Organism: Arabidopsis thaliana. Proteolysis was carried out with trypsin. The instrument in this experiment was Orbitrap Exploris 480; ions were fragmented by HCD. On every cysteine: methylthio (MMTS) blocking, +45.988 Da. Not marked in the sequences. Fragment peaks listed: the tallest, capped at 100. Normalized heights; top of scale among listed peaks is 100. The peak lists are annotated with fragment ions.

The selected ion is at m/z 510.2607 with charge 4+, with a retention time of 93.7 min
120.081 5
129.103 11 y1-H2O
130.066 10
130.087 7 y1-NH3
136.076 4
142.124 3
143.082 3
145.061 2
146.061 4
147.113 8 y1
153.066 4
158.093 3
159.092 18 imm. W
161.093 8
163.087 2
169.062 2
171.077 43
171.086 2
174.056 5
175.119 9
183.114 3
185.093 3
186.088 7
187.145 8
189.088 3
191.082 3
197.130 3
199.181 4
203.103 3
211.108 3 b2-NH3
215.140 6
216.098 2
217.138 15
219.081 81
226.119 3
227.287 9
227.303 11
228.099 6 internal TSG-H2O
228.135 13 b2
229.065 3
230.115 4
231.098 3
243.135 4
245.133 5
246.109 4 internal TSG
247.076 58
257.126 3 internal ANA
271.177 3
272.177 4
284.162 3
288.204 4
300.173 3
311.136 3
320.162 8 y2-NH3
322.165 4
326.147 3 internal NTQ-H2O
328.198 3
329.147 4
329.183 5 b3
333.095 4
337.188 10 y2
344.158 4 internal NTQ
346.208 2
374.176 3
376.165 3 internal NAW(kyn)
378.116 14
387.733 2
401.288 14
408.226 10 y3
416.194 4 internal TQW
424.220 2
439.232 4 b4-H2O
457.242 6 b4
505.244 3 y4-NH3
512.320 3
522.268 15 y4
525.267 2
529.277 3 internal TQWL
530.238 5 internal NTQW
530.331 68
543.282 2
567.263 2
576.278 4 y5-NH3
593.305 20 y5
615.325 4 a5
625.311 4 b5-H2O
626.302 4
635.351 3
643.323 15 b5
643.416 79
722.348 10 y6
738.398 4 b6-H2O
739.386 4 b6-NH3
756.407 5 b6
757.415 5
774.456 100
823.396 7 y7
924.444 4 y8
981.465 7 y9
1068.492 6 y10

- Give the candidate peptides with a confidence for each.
  INTQWLLTSGTTEANAW(kyn)K [high]

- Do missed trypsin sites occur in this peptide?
  Missed sites: 0.